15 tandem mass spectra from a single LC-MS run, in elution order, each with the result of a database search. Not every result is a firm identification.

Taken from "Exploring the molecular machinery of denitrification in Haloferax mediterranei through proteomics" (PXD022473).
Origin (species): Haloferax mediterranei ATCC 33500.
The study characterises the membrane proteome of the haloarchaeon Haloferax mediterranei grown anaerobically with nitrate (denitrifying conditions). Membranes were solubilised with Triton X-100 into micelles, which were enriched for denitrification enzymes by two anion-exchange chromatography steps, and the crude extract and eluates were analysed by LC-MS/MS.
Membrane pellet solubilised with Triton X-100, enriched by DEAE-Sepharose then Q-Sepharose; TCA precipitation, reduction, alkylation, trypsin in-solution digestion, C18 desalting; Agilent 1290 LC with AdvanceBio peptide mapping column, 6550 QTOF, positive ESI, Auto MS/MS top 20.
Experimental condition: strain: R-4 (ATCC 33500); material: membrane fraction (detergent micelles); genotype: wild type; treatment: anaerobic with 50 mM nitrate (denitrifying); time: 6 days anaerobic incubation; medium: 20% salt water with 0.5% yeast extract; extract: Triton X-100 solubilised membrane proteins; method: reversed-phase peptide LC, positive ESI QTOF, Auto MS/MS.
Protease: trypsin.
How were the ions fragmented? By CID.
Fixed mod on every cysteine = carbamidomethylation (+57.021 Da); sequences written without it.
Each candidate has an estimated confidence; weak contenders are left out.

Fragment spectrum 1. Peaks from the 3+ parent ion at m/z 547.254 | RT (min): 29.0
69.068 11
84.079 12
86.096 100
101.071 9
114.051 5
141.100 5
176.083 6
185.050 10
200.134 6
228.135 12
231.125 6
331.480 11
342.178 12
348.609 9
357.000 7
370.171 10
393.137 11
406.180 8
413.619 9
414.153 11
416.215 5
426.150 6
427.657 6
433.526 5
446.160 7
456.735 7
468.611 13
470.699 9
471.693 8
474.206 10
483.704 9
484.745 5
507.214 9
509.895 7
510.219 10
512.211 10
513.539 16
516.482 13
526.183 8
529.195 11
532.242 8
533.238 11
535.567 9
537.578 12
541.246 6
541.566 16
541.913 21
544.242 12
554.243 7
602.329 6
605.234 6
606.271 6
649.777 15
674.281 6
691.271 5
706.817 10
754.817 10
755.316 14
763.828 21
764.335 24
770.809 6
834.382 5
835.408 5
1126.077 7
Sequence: no peptide assigned
Measured neutral mass: 1638.740 Da

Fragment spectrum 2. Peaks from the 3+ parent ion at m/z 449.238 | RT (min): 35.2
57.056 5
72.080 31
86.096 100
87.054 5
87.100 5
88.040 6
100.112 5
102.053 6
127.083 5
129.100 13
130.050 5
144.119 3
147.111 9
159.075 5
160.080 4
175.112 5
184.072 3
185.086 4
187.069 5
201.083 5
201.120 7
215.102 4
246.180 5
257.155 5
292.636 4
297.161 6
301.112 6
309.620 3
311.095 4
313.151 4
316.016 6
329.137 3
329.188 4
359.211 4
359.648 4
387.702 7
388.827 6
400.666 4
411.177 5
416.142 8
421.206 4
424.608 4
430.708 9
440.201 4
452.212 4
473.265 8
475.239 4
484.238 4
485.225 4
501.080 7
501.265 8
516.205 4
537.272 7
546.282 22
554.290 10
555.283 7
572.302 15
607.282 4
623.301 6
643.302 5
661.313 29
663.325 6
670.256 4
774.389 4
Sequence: VTK(carb)EALDANDVK (65%); (carb)-VTKEALDANDVK (20%)
Protein match: Extracellular solute-binding protein (rbsB-2, I3R826)
Residues: 221-232
Species: Haloferax mediterranei
Measured neutral mass: 1344.692 Da
Fragment annotation for the leading candidate:
y1 147.111
y2 246.180
y5 546.282
y6 661.313
y7 774.389
y7++ 387.702
b2 201.120
b4 501.265
b5 572.302
y1-H2O 129.100
y6-H2O 643.302
b4-NH3 484.238
b5-H2O 554.290
DA-CO internal 159.075
DA internal 187.069
DV internal 215.102
DAN internal 301.112
DAND internal 416.142
immonium V 72.080
immonium L/I 86.096
immonium N 87.054
immonium D 88.040
immonium L/I isotope 87.100

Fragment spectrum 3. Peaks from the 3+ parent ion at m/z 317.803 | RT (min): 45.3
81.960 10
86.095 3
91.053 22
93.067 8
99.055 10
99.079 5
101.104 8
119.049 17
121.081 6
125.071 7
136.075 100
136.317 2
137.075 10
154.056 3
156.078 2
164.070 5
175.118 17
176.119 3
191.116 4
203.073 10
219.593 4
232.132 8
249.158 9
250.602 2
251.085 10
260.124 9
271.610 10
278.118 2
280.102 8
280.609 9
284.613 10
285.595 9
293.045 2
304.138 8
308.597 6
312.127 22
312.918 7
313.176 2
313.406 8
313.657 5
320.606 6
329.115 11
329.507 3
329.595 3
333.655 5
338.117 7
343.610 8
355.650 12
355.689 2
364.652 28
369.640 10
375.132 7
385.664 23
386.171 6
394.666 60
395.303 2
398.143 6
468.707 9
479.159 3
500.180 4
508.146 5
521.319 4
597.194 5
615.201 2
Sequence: YLDFAER, carrying a calcium ion in place of two protons (+37.947 Da) at an undetermined site (60%)
Measured neutral mass: 950.387 Da
Fragment annotation:
y1 175.118
y4++ 280.609
y6++ 394.666
y4-H2O++ 271.610
y5-H2O++ 329.115
y6-H2O++ 385.664
a2 249.158
prec-NH3+++ 312.127
immonium L/I 86.095
immonium Y 136.075
y1 isotope 176.119

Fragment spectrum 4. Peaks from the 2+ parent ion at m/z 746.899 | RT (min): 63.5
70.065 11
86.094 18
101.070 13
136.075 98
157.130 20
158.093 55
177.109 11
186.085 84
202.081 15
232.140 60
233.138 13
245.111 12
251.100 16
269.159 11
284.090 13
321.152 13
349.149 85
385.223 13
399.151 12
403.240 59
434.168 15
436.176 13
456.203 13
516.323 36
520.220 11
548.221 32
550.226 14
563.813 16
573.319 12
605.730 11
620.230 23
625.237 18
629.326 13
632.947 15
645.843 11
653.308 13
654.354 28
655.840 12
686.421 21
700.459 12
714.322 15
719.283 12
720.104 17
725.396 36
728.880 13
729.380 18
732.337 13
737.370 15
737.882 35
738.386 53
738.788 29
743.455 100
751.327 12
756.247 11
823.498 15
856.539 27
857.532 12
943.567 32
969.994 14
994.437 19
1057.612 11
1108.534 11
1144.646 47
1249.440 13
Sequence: NAYSNSLGGLIK(carb)GR (90%)
Elemental formula: C63H105N21O21
Calculated monoisotopic mass: 1491.7794 Da
Matched intensity: 63%
Protein match: Halocyanin (hcpH, I3R3R2)
Residues: 102-115
Species: Haloferax mediterranei
Measured neutral mass: 1491.783 Da
Fragment annotation:
y2 232.140
y3 403.240
y4 516.323
y6 686.421
y7 743.455
y8 856.539
y9 943.567
y10 1057.612
y11 1144.646
y12++ 654.354
b2 186.085
b3 349.149
b4 436.176
b5 550.226
y11-H2O++ 563.813
y12-NH3++ 645.843
b6-NH3 620.230
b7-H2O 732.337
a2 158.093
a3 321.152
prec-H2O++ 737.882
prec-NH3++ 738.386
SN internal 202.081
YS internal 251.100
immonium L/I 86.094
immonium Y 136.075

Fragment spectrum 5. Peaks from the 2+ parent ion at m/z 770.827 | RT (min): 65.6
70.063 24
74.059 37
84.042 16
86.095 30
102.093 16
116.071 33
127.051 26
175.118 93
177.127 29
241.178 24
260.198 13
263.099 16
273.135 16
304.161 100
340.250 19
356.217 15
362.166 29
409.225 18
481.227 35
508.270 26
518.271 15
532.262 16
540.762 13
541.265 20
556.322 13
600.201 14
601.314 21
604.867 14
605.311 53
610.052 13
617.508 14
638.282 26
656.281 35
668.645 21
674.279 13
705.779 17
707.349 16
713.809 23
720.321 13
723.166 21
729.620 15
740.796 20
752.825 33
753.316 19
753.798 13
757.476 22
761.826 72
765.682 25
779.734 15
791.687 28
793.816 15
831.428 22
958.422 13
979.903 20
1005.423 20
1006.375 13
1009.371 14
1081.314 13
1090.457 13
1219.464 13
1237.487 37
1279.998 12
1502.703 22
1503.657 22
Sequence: unknown
Measured neutral mass: 1539.639 Da

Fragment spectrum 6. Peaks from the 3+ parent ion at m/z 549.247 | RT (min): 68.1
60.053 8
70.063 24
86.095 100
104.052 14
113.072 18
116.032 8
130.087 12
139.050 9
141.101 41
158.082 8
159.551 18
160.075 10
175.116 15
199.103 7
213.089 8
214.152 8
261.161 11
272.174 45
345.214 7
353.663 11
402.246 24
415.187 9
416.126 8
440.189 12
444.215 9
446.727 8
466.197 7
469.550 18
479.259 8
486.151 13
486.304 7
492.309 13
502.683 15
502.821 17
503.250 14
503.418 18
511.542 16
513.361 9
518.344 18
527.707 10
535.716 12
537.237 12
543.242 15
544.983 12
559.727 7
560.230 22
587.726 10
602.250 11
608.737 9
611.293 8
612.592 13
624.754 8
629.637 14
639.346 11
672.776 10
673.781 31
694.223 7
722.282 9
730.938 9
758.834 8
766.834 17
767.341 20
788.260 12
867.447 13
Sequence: LWIDPDESSYGAVR plus a calcium ion in place of two protons (+37.947 Da), site not determined (30%)
Measured neutral mass: 1644.719 Da
Fragment annotation:
y1 175.116
y4 402.246
y10++ 559.727
y12++ 673.781
y13++ 766.834
y9-NH3++ 502.683
y11-NH3++ 608.737
a2 272.174
prec-H2O+++ 543.242
immonium P 70.063
immonium L/I 86.095
y13++ isotope 767.341

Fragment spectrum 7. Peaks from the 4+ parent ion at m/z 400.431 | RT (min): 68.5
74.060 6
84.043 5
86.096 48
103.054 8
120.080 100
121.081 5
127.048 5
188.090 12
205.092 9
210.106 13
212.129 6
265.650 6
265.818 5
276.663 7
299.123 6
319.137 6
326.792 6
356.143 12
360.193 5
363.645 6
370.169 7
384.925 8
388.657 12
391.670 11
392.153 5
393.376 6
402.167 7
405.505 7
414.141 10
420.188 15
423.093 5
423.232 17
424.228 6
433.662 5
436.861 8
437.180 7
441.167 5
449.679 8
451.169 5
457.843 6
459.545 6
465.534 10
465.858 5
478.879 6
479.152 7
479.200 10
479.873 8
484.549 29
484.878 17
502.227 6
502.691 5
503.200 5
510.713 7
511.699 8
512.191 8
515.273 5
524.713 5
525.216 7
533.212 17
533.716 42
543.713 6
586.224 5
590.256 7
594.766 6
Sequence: unassigned
Measured neutral mass: 1597.695 Da

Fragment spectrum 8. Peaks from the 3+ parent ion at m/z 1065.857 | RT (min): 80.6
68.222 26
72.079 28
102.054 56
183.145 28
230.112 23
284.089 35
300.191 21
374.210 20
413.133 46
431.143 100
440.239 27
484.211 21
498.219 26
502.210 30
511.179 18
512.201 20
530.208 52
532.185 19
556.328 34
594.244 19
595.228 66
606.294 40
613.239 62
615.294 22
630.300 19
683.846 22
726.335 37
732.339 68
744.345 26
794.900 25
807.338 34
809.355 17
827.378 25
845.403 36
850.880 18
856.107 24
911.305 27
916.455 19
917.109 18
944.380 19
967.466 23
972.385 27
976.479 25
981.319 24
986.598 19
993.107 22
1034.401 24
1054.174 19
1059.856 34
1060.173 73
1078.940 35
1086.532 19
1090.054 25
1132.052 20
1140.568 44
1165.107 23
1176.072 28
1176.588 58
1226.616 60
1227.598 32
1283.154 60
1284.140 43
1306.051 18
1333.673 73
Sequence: EGDEVTLTATNIEGSQDIVHGLAIPEHNVH (90%)
Elemental formula: C136H215N39O50
Calculated monoisotopic mass: 3194.5480 Da
Matched intensity: 53%
Protein match: Nitrous-oxide reductase (nosZ, I3R9L6)
Residues: 595-624
Species: Haloferax mediterranei
Measured neutral mass: 3194.549 Da
Fragment annotation:
y6 732.339
y8 916.455
y18++ 976.479
y20++ 1090.054
y23++ 1226.616
y24++ 1283.154
y25++ 1333.673
b4 431.143
b5 530.208
b7 744.345
b8 845.403
b22++ 1140.568
b23++ 1176.072
y18-H2O++ 967.466
b3-H2O 284.089
b4-H2O 413.133
b5-H2O 512.201
b6-H2O 613.239
b7-H2O 726.335
b8-H2O 827.378
b12-NH3 1227.598
b22-NH3++ 1132.052
a1 102.054
prec-H2O+++ 1059.856
prec-NH3+++ 1060.173
immonium V 72.079

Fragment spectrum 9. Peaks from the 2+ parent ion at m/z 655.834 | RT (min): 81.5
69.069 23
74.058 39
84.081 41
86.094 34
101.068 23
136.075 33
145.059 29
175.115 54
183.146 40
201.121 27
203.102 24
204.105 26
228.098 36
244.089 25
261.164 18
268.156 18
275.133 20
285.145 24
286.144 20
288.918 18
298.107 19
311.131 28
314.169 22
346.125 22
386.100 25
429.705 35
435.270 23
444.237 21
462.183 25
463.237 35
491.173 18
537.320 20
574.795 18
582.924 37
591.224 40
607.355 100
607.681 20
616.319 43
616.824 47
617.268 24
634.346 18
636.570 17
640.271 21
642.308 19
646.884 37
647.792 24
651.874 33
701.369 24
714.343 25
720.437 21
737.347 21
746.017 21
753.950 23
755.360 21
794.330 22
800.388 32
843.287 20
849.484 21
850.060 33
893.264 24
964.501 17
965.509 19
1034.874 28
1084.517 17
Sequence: (carb)-TTTDELATFIR (90%)
Elemental formula: C56H91N15O21
Calculated monoisotopic mass: 1309.6514 Da
Matched intensity: 27%
Protein match: 2-methylcitrate dehydratase (prpD, I3R9U2)
Residues: 2-12
Species: Haloferax mediterranei
Measured neutral mass: 1309.653 Da
Fragment annotation:
y3 435.270
y5 607.355
y6 720.437
y7 849.484
y8 964.501
b1 145.059
b4 462.183
b5 591.224
y10-H2O++ 574.795
b2-H2O 228.098
ELA internal 314.169
TDE internal 346.125
immonium T 74.058
immonium L/I 86.094
y8 isotope 965.509

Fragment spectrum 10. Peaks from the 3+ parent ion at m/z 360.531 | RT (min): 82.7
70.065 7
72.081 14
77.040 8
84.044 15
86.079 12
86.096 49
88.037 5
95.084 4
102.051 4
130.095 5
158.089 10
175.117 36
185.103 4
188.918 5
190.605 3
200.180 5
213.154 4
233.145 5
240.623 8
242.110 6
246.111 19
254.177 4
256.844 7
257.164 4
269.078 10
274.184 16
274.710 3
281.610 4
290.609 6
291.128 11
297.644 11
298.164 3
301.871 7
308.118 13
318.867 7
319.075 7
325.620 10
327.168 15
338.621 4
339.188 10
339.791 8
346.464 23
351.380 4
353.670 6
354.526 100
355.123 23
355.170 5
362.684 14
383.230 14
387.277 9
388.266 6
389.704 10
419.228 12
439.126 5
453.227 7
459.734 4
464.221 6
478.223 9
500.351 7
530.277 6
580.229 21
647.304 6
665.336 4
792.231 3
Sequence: ELLADLIVR and a calcium ion in place of two protons (+37.947 Da), position not fixed by the fragments (90%)
Measured neutral mass: 1078.571 Da
Fragment annotation:
y1 175.117
y2 274.184
y3 387.277
y4 500.351
y5++ 327.168
y6++ 362.684
y7++ 419.228
b5 580.229
y2-NH3 257.164
prec-H2O+++ 354.526
immonium V 72.081
immonium E-H2O 84.044
immonium L/I 86.096

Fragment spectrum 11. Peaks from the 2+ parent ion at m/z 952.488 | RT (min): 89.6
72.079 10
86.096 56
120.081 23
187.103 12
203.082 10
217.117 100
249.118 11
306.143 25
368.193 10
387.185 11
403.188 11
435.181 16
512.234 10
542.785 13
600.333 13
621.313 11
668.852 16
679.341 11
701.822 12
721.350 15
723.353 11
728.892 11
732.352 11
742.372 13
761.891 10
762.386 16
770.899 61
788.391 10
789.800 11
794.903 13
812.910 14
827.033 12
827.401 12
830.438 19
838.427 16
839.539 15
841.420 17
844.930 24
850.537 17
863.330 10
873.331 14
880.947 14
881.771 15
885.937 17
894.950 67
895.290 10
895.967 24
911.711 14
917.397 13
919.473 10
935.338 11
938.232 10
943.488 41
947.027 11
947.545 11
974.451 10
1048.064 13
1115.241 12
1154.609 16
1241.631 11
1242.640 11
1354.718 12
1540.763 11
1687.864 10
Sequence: LAELLDRDEVSIEGFTP (70%)
Measured neutral mass: 1902.961 Da
Fragment annotation:
y2 217.117
b10 1154.609
b11 1241.631
b11++ 621.313
b12 1354.718
b13++ 742.372
b14 1540.763
b14++ 770.899
b15 1687.864
b16++ 894.950
y7-H2O 732.352
b12-H2O++ 668.852
b14-H2O++ 761.891
b14-NH3++ 762.386
b16-H2O++ 885.937
prec-H2O++ 943.488
GFT internal 306.143
SIEG internal 387.185
immonium V 72.079
immonium L/I 86.096
immonium F 120.081
b11 isotope 1242.640

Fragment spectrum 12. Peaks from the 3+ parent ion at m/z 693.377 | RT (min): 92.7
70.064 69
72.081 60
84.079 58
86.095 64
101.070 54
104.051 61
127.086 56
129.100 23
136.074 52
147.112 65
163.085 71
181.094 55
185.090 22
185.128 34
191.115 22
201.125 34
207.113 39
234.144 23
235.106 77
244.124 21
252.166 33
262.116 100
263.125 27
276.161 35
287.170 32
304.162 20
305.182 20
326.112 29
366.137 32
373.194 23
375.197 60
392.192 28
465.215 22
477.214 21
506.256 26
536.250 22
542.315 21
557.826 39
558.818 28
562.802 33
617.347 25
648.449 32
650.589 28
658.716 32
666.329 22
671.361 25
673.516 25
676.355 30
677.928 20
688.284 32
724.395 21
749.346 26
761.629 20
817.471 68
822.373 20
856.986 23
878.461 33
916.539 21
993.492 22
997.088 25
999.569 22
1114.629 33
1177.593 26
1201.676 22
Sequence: YAMVAGK(carb)LSPTVSIIDIEK (85%)
Elemental formula: C93H156N22O29S
Calculated monoisotopic mass: 2077.1129 Da
Matched intensity: 39%
Protein match: Nitrous-oxide reductase (nosZ, I3R9L6)
Residues: 374-392
Species: Haloferax mediterranei
Measured neutral mass: 2077.109 Da
Fragment annotation:
y1 147.112
y2 276.161
y5 617.347
y7 817.471
y8 916.539
y10 1114.629
y10++ 557.826
y11 1201.676
y16++ 856.986
b2 235.106
b4 465.215
b5 536.250
y1-H2O 129.100
y4-NH3++ 244.124
y9-H2O 999.569
b13-NH3++ 666.329
a2 207.113
immonium P 70.064
immonium V 72.081
immonium L/I 86.095
immonium M 104.051
immonium Y 136.074

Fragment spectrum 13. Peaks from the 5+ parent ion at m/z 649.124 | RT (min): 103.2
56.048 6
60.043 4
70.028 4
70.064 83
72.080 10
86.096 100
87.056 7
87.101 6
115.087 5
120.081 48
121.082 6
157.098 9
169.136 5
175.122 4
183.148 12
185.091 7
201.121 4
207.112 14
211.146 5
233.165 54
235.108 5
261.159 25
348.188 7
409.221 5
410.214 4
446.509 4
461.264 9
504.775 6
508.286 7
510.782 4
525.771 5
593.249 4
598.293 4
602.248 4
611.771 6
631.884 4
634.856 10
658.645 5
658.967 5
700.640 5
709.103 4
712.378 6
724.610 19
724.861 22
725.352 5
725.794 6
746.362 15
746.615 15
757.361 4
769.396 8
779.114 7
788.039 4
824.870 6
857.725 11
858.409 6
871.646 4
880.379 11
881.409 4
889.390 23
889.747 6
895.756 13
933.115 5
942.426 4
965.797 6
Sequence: LFSPLLERPTNPVEVVNDGDELGGFVAYR with a calcium ion in place of two protons (+37.947 Da) (unlocalised) (40%)
Measured neutral mass: 3240.584 Da
Fragment annotation:
y1 175.122
y3 409.221
y4 508.286
y6 712.378
y7 769.396
y13++ 725.794
y15++ 824.870
y16++ 889.390
y23+++ 857.725
y25+++ 933.115
b2 261.159
b3 348.188
b11++ 634.856
y16-H2O++ 880.379
a2 233.165
SP-CO internal 157.098
SP internal 185.091
FS-CO internal 207.112
FS internal 235.108
immonium P 70.064
immonium V 72.080
immonium L/I 86.096
immonium N 87.056
immonium F 120.081
immonium F isotope 121.082

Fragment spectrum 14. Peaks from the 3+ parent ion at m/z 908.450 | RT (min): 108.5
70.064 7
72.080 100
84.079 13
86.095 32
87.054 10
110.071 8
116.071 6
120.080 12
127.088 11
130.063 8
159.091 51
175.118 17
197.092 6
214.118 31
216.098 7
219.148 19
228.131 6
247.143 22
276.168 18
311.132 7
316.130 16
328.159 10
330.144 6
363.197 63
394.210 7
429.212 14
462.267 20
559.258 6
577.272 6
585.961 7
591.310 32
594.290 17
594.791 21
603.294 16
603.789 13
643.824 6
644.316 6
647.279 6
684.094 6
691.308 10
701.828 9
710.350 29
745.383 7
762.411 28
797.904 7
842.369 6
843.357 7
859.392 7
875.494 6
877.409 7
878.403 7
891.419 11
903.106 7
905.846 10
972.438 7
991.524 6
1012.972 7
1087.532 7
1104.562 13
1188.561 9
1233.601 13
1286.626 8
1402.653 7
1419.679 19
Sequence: VNNTFDSVLNTVWEDNLK(carb)EVSTR (90%)
Elemental formula: C117H183N33O42
Calculated monoisotopic mass: 2722.3198 Da
Matched intensity: 69%
Protein match: A-type ATP synthase subunit E (atpE, I3R1C8)
Residues: 167-189
Species: Haloferax mediterranei
Measured neutral mass: 2722.328 Da
Fragment annotation:
y1 175.118
y2 276.168
y3 363.197
y4 462.267
y5 591.310
y6 762.411
y7 875.494
y9 1104.562
y10 1233.601
y11 1419.679
y11++ 710.350
b2 214.118
b3 328.159
b4 429.212
b6 691.308
b8 877.409
y6-NH3 745.383
y9-NH3 1087.532
y11-NH3 1402.653
y11-NH3++ 701.828
b2-NH3 197.092
b3-NH3 311.132
b5-NH3 559.258
b8-H2O 859.392
b11-NH3 1188.561
b12-H2O 1286.626
NT internal 216.098
WE internal 316.130
NNT internal 330.144
immonium V 72.080
immonium L/I 86.095
immonium N 87.054
immonium F 120.080
immonium W 159.091

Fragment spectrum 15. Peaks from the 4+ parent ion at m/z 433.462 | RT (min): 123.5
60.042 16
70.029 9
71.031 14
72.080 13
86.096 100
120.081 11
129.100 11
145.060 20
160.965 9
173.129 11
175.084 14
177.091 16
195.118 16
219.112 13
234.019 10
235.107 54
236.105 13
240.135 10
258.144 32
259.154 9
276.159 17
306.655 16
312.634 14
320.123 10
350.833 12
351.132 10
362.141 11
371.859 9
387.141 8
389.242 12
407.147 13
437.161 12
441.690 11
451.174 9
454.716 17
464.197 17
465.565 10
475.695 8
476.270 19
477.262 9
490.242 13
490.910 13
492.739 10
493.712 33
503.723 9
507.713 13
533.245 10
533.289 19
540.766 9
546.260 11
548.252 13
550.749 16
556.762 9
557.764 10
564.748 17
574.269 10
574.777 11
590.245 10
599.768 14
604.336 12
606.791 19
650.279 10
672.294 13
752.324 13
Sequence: DFGSLVDELLAGSIEK + a potassium ion in place of a proton (+37.956 Da) (site open) (40%)
Measured neutral mass: 1729.819 Da
Fragment annotation:
y2 276.159
y3 389.242
y4 476.270
y5 533.289
y6 604.336
y10++ 556.762
b3 320.123
y2-H2O 258.144
y10-NH3++ 548.252
a2 235.107
immonium V 72.080
immonium L/I 86.096
immonium F 120.081